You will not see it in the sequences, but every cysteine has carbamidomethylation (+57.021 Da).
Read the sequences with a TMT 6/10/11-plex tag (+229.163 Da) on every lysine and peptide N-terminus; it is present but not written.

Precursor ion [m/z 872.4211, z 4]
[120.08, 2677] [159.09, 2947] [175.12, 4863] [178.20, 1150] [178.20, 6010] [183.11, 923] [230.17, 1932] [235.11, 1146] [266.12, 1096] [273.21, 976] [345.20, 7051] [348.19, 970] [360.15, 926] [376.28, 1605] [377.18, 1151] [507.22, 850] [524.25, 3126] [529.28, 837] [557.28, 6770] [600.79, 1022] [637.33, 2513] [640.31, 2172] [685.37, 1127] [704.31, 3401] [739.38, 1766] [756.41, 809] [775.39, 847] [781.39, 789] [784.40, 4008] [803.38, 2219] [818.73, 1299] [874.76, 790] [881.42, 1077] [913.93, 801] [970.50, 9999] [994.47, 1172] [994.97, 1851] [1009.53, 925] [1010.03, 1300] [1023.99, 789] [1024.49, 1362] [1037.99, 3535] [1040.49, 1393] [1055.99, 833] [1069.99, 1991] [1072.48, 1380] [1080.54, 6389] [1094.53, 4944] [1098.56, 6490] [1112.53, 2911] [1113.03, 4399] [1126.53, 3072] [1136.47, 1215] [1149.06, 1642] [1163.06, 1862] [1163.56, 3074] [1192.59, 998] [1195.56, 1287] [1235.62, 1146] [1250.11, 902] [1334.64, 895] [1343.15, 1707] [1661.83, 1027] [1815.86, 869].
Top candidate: DPDM(+15.99)VW(+31.99)DFWSLRPESLHQVSFLFSDR (confidence 85%); something else (confidence 15%)
PTMs: oxidation on M4 and dioxidation on W6
Formula: C156[13C]4H229N38[15N]O47S
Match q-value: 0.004
Observed mass: 3485.655 Da
Order taken from the database: P2-D3, W6-D7, F8-W9, S10-R12, P13-S15, V19-S20, S24-D25
Labelled peaks: 970.50 [y8], 345.20 [b1], 557.28 [b3], 1098.56 [y9], 175.12 [y1], 784.40 [y6], 704.31 [b4], 524.25 [y4], 1126.53 [b16²⁺], 159.09 [Imm-W], 120.08 [Imm-F], 637.33 [y5], 803.38 [b5], 640.31 [b4-CH4SO], 1069.99 [b15²⁺], 230.17 [tag ion], 739.38 [b5-CH4SO], 1072.48 [b7-CH4SO], 1010.03 [y17²⁺ M+1], 1136.47 [b7], 377.18 [y3], 235.11 [internal SF], 1235.62 [y10], 266.12 [internal HQ], 1661.83 [y14], 348.19 [internal SFL], 360.15 [y3-NH3], 1009.53 [y17²⁺], 507.22 [y4-NH3], 775.39 [a5], 529.28 [a3]

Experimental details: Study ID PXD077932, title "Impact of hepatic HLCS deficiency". The sample was obtained from Mus musculus. The sample: run type: fraction series; material: liver; genotype: Hlcs floxed; time: 24 h fasted; tmt mix: eGFP-injected control and iCre-injected Hlcs liver knockout; fraction: 11. The protease used was trypsin. Setup: Orbitrap Fusion Lumos, HCD.